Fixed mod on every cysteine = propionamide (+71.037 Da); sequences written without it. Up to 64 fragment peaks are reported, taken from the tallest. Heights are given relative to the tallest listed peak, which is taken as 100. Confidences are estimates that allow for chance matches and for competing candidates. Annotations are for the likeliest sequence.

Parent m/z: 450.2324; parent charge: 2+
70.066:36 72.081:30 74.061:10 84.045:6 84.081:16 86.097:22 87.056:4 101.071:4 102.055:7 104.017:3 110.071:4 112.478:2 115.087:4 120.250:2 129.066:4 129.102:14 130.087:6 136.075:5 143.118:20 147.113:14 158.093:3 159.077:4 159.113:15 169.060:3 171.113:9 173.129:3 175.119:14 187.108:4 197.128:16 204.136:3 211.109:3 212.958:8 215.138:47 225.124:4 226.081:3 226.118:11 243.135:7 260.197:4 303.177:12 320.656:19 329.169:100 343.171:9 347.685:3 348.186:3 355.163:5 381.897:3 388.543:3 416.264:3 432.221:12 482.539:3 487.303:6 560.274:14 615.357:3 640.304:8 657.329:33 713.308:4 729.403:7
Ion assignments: y1 (175.12) | y2 (303.18) | y3 (432.22) | y4 (560.27) | y5 (657.33) | y5++ (329.17) | b2 (243.14) | y1-NH3 (158.09) | y5-NH3 (640.30) | y5-NH3++ (320.66) | b2-H2O (225.12) | a1 (102.06) | a2 (215.14) | int. PQ (226.12) | int. PQE (355.16) | Imm-P (70.07) | Imm-E-H2O (84.05) | Imm-L/I (86.10) | Imm-Q (101.07)
Top candidate: ELPQEQR (very high, 98%)
Mods: none; Calculated mass: 898.4508 Da; Precursor error: -0.7 ppm

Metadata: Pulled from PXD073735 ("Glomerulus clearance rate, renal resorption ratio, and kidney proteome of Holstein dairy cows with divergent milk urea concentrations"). The sample material stems from Bos taurus. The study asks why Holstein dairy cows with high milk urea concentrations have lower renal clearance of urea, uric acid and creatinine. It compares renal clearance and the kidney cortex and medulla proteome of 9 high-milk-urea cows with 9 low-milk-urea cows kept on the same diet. Sample details: strain: German Holstein; material: kidney cortex and medulla; medium: total mixed ration, 15% crude protein. enzyme=trypsin. MS instrument: Q Exactive HF.